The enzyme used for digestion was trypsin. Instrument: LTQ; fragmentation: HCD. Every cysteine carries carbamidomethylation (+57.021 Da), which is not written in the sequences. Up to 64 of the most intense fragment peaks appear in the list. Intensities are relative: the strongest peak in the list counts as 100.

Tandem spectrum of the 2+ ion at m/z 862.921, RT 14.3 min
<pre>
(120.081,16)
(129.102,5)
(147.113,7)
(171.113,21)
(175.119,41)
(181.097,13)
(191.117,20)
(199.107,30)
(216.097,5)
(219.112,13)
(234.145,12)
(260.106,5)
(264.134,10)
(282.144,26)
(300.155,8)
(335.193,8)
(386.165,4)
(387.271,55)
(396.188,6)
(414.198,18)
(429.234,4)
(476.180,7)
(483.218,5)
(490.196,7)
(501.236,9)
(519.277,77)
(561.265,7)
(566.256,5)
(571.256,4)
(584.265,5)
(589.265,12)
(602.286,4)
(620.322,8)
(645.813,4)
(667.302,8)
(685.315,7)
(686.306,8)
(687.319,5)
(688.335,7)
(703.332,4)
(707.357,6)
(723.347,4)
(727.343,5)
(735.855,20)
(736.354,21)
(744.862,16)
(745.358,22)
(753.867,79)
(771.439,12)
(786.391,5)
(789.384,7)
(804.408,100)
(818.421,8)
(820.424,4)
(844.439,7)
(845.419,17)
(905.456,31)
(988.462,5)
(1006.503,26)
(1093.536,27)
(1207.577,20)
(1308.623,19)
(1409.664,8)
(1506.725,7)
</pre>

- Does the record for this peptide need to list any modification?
  No, none.

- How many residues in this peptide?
  The peptide is 17 residues long.

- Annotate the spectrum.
  147.113 y1 +K
234.145 y2 +S
335.193 y3 +T
519.277 y5 +PS
620.322 y6 +T
707.357 y7 +S
804.408 y8 +P
905.456 y9 +T
1006.503 y10 +T
1093.536 y11 +S
1207.577 y12 +N
1308.623 y13 +T
1409.664 y14 +T
1506.725 y15 +P
753.867 y15^2
789.384 y16^2 +A
219.112 b2 +FA
129.102 y1-18
786.391 y8-18
645.813 y13-18^2
744.862 y15-18^2
745.358 y15-17^2
191.117 a2
171.113 int(PT-28)
181.097 int(PT-18)
199.107 int(PT)
216.097 int(TN)
282.144 int(PTT-18)
300.155 int(PTT)
414.198 int(PTTN)
120.081 F immonium

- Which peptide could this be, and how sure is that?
  1. FAPTTNSTTPSTPSTSK	near certain

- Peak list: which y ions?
  y1, y2, y3, y5, y6, y7, y8, y9, y10, y11, y12, y13, y14, y15 and y16.

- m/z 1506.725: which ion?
  That peak, m/z 1506.725, is y15: the last 15 residues (PTTNSTTPSTPSTSK), charge 1+.

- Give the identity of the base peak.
  m/z 804.408 represents y8, namely the last 8 residues (PSTPSTSK), charge 1+.